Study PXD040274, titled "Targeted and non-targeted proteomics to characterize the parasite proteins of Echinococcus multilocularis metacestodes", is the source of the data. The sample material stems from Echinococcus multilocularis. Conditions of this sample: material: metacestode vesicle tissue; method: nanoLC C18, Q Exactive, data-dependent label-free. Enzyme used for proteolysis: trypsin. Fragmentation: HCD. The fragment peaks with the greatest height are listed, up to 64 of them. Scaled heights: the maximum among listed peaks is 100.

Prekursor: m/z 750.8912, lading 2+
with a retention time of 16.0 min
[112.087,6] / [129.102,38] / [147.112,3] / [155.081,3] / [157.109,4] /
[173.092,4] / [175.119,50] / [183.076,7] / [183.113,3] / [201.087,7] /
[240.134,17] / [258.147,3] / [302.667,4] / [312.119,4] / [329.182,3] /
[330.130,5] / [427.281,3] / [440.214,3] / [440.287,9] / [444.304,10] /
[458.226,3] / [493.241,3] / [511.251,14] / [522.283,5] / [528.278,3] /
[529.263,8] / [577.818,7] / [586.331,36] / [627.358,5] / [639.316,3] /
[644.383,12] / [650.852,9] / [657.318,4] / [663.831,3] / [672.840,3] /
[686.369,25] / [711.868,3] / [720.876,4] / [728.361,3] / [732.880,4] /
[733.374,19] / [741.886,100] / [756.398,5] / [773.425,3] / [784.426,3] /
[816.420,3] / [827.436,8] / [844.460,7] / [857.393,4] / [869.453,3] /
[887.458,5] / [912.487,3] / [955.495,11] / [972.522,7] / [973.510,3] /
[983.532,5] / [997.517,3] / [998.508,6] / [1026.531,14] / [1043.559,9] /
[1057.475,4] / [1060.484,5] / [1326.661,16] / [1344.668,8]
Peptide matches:
1. EAEKAQAEAELRR (prob. 99%)
Mods: none
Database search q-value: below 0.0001
Precursor neutral mass: 1499.768 Da
Residues whose order the peaks leave open: A9-E10, L11-R12
Assigned peaks: 741.886 is p-H2O++, 175.119 is y1, 586.331 is y10++, 686.369 is y12++, 240.134 is int(EK-H2O), 1326.661 is b12, 1026.531 is y9-NH3, 511.251 is b5-H2O, 644.383 is y5, 955.495 is y8-NH3, 444.304 is y3, 1043.559 is y9, 650.852 is y11++, 827.436 is y7-NH3, 529.263 is b5, 972.522 is y8, 577.818 is y10-NH3++, 183.076 is b2-H2O, 844.460 is y7, 201.087 is b2, 112.087 is immonium R-NH3, 627.358 is y5-NH3, 522.283 is y9++, 330.130 is b3, 756.398 is y6-NH3, 173.092 is a2, 857.393 is b8, 657.318 is b6, 157.109 is y1-H2O, 312.119 is b3-H2O, 1057.475 is b10, 663.831 is b12++, 258.147 is int(EK), 440.214 is b4-H2O, 427.281 is y3-NH3, 773.425 is y6, 458.226 is b4, 728.361 is b7, 329.182 is int(AEK)